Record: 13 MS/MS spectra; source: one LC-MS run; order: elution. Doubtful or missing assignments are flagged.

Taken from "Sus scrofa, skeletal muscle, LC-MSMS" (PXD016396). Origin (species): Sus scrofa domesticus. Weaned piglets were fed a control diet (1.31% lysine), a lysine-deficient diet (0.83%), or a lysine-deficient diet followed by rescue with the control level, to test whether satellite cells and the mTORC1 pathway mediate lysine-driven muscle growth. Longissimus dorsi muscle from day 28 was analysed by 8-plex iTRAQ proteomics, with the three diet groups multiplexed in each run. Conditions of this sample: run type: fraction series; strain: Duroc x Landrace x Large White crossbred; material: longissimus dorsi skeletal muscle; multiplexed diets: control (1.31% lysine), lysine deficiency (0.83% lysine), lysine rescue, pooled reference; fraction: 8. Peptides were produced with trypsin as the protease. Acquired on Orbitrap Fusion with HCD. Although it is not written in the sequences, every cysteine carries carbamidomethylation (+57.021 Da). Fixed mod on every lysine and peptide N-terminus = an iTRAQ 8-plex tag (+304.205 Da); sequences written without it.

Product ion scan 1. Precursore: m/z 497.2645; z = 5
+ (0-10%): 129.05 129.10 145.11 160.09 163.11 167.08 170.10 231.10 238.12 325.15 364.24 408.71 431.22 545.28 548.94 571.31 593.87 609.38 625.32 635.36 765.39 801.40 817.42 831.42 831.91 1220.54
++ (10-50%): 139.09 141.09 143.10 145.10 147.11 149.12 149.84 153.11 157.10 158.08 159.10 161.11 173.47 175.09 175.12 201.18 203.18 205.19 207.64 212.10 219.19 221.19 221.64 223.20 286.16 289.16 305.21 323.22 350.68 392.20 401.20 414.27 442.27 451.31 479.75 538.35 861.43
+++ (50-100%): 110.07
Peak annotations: 110.07: imm(H), 221.64: b1++, 286.16: b2++, 350.68: b3++, 392.20: b4-H2O++, 401.20: b4++, 414.27: a1, 442.27: b1, 451.31: y1, 538.35: y2, 571.31: b2, 609.38: y3, 765.39: b11-H2O++, 801.40: b4, 831.42: b12++
What it could be:
#1 HEETPGHRPTTNPNASK via the M+1 peak: medium, 75%
#2 HEETPGHRPTTN[+0.9840]PNASK: very low, 20%
#3 HEETPGHRPTTNPN[+0.9840]ASK: very low, 5%

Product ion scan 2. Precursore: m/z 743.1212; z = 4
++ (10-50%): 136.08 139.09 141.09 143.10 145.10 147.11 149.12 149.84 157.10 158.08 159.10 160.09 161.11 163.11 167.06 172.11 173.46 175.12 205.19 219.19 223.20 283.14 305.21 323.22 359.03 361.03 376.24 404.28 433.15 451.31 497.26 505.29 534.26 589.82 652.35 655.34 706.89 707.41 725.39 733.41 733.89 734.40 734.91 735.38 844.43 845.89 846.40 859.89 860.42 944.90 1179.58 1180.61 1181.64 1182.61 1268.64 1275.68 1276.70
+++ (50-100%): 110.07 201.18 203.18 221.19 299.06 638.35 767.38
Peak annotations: 110.07: imm(H), 136.08: imm(Y), 175.12: y1, 283.14: int(PGQ), 376.24: b1, 505.29: b2, 534.26: y5, 589.82: y8++, 638.35: y9++, 652.35: b3, 706.89: y10++, 767.38: b4, 1275.68: y9
What it could be:
#1 AEFDPGQDTYQHPPKDSSGQR via the M+1 peak: fairly high, 90%

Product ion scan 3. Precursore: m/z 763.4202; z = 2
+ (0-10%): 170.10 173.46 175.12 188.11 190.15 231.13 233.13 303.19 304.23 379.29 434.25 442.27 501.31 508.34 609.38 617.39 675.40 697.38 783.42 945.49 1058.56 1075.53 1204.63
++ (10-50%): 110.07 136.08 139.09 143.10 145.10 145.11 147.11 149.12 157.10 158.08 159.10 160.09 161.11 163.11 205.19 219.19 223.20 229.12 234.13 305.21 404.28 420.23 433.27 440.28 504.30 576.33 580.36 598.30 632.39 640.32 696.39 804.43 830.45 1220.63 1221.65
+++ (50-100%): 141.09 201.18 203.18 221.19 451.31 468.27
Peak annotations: 136.08: imm(Y), 440.28: a1, 451.31: y1, 468.27: b1, 580.36: y2, 696.39: b3, 783.42: b4, 830.45: y4, 945.49: y5, 1058.56: y6, 1075.53: b6
What it could be:
#1 YIDSYEK: high, 99%

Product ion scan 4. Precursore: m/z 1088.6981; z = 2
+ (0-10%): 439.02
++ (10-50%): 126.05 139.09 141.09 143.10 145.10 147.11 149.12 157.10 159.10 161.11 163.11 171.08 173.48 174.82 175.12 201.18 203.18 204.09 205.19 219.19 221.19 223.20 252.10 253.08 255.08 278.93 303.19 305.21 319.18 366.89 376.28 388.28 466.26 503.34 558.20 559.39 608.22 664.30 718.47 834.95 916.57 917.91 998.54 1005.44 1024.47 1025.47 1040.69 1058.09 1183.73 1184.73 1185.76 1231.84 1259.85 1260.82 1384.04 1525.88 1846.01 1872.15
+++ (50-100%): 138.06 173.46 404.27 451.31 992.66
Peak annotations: 305.21: tag ion, 376.28: a1, 404.27: b1, 451.31: y1, 466.26: int(PGIPT), 503.34: b2, 718.47: y4, 916.57: y6, 992.66: b4, 1183.73: y9, 1184.73: y9 iso1
What it could be:
#1 VVGKPGIPTGPIK via the M+1 peak: high, 99%

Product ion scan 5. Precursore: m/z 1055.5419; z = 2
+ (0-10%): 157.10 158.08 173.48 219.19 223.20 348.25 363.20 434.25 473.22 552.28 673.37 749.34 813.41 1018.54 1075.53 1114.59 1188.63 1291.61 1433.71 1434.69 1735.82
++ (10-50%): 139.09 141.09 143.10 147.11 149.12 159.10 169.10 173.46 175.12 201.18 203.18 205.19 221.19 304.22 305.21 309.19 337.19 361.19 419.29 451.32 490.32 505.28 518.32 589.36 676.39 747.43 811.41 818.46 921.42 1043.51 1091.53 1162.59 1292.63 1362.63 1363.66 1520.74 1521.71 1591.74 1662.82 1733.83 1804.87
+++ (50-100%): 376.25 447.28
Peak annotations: 175.12: y1, 348.25: a1, 361.19: y3, 376.25: b1, 419.29: a2, 447.28: b2, 490.32: a3, 518.32: b3, 589.36: b4, 676.39: b5, 747.43: b6, 749.34: y7, 818.46: b7, 921.42: y9, 1018.54: b9, 1091.53: y11, 1162.59: y12, 1188.63: b11, 1291.61: y13, 1362.63: y14, 1433.71: y15, 1520.74: y16, 1591.74: y17, 1662.82: y18, 1733.83: y19
What it could be:
#1 AAAASAAEAGIATTGTEGER via the M+1 peak: high, 99%

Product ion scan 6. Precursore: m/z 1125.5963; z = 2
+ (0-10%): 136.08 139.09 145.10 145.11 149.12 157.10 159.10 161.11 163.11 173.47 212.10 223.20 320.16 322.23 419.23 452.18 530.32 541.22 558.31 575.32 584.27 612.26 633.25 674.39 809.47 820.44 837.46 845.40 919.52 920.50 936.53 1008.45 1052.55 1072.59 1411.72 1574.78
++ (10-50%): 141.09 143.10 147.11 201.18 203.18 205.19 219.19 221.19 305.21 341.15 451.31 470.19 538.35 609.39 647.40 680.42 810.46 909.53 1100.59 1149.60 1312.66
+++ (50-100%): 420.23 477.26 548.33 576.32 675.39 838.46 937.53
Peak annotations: 136.08: imm(Y), 157.10: int(GV), 212.10: int(PN), 305.21: tag ion, 341.15: int(PNE), 420.23: b1, 451.31: y1, 477.26: b2, 538.35: y2, 541.22: int(PNEEA), 548.33: a3, 558.31: b3-H2O, 576.32: b3, 609.39: y3, 612.26: int(PNEEAA), 647.40: a4, 675.39: b4, 680.42: y4, 809.47: y5, 810.46: a5, 820.44: b5-H2O, 838.46: b5, 909.53: a6, 919.52: b6-H2O, 920.50: y6-H2O, 937.53: b6, 1052.55: y7, 1072.59: a7, 1100.59: b7, 1149.60: y8, 1312.66: y9, 1411.72: y10, 1574.78: y11
What it could be:
#1 DGVVYVYPNEEAASK via the M+1 peak: high, 99%

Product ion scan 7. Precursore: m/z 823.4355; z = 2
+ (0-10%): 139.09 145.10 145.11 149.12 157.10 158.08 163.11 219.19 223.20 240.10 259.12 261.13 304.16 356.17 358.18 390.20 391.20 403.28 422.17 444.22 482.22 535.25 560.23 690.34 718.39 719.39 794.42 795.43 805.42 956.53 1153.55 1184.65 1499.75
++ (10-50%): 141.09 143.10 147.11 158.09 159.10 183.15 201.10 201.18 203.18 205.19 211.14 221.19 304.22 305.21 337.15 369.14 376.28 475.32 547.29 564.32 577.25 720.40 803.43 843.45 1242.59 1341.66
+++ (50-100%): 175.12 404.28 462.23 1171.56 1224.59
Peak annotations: 158.09: y1-NH3, 175.12: y1, 240.10: int(QE[-18.0106]), 304.16: y2, 369.14: int(EQE[-18.0106]), 376.28: a1, 391.20: y3, 404.28: b1, 444.22: y4-H2O, 462.23: y4, 475.32: b2, 482.22: int(EQE[-18.0106]L), 560.23: y5-NH3, 577.25: y5, 690.34: y6, 803.43: y7, 843.45: b5, 956.53: b6, 1153.55: y10-H2O, 1171.56: y10, 1184.65: b8, 1224.59: y11-H2O, 1242.59: y11
What it could be:
#1 VAEQE[-18.0106]LLDASER: low, 50%
#2 VAE[-18.0106]QELLDASER: very low, 35%

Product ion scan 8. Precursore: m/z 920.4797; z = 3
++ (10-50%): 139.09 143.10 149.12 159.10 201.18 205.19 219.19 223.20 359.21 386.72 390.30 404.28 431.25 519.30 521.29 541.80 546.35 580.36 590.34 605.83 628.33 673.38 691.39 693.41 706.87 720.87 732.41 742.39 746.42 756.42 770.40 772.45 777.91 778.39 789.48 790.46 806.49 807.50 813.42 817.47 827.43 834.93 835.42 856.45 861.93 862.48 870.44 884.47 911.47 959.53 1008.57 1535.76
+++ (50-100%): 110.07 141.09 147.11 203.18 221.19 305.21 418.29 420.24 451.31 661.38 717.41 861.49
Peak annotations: 110.07: imm(H), 305.21: tag ion, 359.21: y3++, 420.24: b1, 451.31: y1, 519.30: b2, 580.36: y2, 590.34: b3, 673.38: b4-H2O, 691.39: b4, 717.41: y3, 772.45: b5-H2O, 790.46: b5, 861.49: b6, 959.53: y5
What it could be:
#1 DVATVAFCDAQSTQEIHEK via the M+2 peak: fairly high, 85%

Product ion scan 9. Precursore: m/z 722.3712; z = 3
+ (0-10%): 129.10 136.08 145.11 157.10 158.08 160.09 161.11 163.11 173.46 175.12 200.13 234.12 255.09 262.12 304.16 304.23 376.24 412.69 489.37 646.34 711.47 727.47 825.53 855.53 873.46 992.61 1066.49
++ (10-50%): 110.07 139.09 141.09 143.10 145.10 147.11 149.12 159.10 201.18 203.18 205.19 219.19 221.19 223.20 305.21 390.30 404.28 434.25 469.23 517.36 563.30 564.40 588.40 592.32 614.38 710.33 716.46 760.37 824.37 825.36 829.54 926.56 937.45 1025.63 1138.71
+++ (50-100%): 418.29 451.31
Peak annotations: 434.25: b1, 451.31: y1, 563.30: b2, 564.40: y2, 710.33: b3, 711.47: y3, 760.37: b4-CH4SO, 824.37: b4, 873.46: b5-CH4SO, 937.45: b5, 1066.49: b6
What it could be:
#1 EEM[+15.9949]NLEDSANFIK via the M+1 peak: fairly high, 95%

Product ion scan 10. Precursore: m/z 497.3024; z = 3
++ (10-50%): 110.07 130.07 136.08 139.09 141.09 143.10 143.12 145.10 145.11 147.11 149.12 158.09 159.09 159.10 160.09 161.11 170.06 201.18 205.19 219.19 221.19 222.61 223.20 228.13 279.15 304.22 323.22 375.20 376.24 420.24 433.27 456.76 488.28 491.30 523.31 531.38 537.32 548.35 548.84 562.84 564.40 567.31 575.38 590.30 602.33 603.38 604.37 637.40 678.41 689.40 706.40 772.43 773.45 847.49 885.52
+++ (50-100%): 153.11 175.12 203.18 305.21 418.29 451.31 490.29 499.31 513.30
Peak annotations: 158.09: y1-NH3, 175.12: y1, 375.20: y3, 433.27: b1, 488.28: y4, 490.29: b2, 491.30: y9-NH3++, 575.38: a3, 602.33: y5, 603.38: b3, 772.43: y7, 885.52: y8
What it could be:
#1 QGLLGINIAER via the M+2 peak: high, 99%

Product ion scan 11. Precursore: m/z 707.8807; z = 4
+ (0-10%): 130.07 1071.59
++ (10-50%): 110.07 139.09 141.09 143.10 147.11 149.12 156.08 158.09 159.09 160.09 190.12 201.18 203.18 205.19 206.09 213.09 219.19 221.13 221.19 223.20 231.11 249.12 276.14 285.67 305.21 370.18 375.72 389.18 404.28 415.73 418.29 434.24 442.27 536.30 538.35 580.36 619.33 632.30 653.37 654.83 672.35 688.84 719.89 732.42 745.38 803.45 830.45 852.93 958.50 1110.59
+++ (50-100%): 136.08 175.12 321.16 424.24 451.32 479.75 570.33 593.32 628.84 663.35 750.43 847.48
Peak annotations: 110.07: imm(H), 136.08: imm(Y), 213.09: int(PD), 221.13: int(FT-CO), 231.11: int(FT-H2O), 249.12: int(FT), 276.14: int(FQ), 285.67: b2++, 375.72: y4++, 389.18: int(QPY), 415.73: b4++, 424.24: y5++, 442.27: b1, 451.32: y1, 479.75: b5++, 536.30: b6++, 538.35: y2, 570.33: b2, 593.32: b7++, 628.84: b8++, 653.37: y3, 663.35: b9-H2O++, 672.35: b9++, 719.89: b10-H2O++, 732.42: y4-H2O, 750.43: y4, 830.45: b4, 847.48: y5, 958.50: b5, 1071.59: b6
What it could be:
#1 HQPYQLNASLFTFQPPDSK via the M+2 peak: high, 98%

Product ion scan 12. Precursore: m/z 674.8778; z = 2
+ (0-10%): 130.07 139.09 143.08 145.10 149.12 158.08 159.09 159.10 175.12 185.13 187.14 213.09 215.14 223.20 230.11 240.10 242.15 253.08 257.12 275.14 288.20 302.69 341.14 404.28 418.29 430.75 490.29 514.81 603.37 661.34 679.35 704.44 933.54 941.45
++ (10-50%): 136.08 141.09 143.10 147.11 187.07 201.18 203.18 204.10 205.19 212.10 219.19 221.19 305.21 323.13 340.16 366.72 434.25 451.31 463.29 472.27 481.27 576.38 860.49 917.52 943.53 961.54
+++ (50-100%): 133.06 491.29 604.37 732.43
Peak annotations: 133.06: y1, 143.08: int(AA), 159.09: imm(W), 185.13: int(IA), 187.07: y2-NH3, 187.14: int(TI-CO), 204.10: y2, 212.10: int(QT-H2O), 215.14: int(TI), 230.11: int(QT), 242.15: int(IQ), 257.12: y3-H2O, 275.14: y3, 463.29: a1, 491.29: b1, 576.38: a2, 604.37: b2, 704.44: a3, 732.43: b3, 860.49: b4, 933.54: a5, 943.53: b5-H2O, 961.54: b5
What it could be:
#1 WIQQTIAAN: high, 99%

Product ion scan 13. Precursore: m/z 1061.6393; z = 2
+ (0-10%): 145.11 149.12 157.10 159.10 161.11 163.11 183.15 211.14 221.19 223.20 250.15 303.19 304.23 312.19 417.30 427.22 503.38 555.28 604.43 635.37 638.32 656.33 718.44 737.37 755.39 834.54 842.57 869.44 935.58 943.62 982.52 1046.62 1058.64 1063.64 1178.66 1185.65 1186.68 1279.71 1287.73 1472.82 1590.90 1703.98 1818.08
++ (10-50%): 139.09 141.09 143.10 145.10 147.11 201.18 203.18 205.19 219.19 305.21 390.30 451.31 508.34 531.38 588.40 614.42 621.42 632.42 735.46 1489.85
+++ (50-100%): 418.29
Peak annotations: 183.15: int(PL-CO), 211.14: int(PL), 312.19: int(LTP), 390.30: a1, 418.29: b1, 451.31: y1, 503.38: a2, 508.34: y2, 531.38: b2, 555.28: int(PLTDQ), 604.43: a3, 614.42: b3-H2O, 621.42: y3, 632.42: b3, 656.33: int(PLTDQT), 718.44: y4-NH3, 735.46: y4, 834.54: y5, 842.57: b5, 935.58: y6, 943.62: b6, 1046.62: y7-NH3, 1058.64: b7, 1063.64: y7, 1178.66: y8, 1186.68: b8, 1279.71: y9, 1287.73: b9, 1472.82: y11-NH3, 1489.85: y11, 1590.90: y12, 1703.98: y13
What it could be:
#1 ILTPLTDQTVNLGK via the M+1 peak: high, 99%